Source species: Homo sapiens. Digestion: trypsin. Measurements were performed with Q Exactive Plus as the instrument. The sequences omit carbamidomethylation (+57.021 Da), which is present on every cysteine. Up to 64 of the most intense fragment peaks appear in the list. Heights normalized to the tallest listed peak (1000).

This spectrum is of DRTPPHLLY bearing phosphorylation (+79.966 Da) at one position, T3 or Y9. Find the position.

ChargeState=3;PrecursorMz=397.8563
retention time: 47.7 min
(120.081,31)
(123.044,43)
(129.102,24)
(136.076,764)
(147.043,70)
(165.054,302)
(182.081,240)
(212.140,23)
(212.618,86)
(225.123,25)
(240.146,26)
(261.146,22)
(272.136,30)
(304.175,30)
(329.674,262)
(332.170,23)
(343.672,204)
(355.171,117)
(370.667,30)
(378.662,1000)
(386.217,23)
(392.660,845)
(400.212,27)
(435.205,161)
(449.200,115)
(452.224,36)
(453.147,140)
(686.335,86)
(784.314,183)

On the basis of y1 at 182.081, b6²⁺ at 392.660 and b6 at 784.314, the site that fits is T3, not Y9. With the modification at T3, the peptide reads DRT(ph)PPHLLY.

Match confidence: confident, 99%
Peak labels: imm. Y (136.076) | y1 (182.081) | b2 (272.136) | internal-PPH (332.170) | b6-H3PO4²⁺ (343.672) | b3-H3PO4 (355.171) | b6²⁺ (392.660) | b7-H3PO4²⁺ (400.212) | b7²⁺ (449.200) | b4-H3PO4 (452.224) | b3 (453.147) | b6-H3PO4 (686.335) | b6 (784.314)